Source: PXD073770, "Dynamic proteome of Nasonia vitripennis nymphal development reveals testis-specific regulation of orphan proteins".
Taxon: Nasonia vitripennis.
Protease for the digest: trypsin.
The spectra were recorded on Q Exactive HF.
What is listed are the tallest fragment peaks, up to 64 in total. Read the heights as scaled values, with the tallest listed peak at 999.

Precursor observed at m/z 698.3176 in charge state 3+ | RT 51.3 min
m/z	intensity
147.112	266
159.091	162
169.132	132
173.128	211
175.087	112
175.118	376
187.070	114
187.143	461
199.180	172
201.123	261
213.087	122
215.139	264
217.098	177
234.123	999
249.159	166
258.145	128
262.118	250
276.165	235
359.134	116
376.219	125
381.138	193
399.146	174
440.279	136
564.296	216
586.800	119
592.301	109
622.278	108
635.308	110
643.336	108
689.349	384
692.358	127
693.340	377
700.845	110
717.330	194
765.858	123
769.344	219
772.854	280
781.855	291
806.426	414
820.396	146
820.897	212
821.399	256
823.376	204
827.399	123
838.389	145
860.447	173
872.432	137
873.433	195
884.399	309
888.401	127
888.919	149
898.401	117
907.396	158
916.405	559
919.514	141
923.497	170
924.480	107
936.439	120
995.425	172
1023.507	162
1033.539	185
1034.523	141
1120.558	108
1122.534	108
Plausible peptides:
1) NFGEDMTDDKLKEM[Oxidation]FEK	favoured
2) NFGEDM[Oxidation]TDDKLKEMFEK	outside chance
Organism: Nasonia vitripennis | Measured neutral mass: 2091.931 Da
Fragment ions (first sequence):
147.112 y1
827.399 y6
592.301 y9^2
765.858 y12^2
823.376 y13^2
916.405 y15^2
262.118 b2
258.145 y2-18
907.396 y15-18^2
234.123 a2